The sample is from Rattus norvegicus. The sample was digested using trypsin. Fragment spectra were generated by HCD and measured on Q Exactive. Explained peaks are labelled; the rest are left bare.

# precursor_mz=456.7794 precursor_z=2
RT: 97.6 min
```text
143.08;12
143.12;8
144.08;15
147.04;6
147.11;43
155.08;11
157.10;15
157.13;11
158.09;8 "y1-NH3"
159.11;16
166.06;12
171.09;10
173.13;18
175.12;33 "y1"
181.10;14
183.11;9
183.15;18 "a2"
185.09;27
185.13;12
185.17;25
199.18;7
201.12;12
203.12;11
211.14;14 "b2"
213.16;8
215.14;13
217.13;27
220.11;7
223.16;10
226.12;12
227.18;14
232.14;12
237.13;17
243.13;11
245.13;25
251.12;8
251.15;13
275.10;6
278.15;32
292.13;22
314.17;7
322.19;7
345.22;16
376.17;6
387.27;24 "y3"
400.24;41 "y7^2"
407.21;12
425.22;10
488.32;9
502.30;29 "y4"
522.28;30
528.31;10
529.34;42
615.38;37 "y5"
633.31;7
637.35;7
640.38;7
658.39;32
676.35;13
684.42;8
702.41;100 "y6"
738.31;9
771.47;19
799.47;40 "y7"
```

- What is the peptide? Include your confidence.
  1. LPSIDLVR (confidence 99%)

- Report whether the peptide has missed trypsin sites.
  Count: 0.

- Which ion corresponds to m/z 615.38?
  m/z: 615.38 | Ion: y5 | Description: the last 5 residues (IDLVR), charge 1+

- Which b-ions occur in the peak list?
  b2.

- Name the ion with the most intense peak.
  Peak m/z 702.41 -> y6: the last 6 residues (SIDLVR), charge 1+.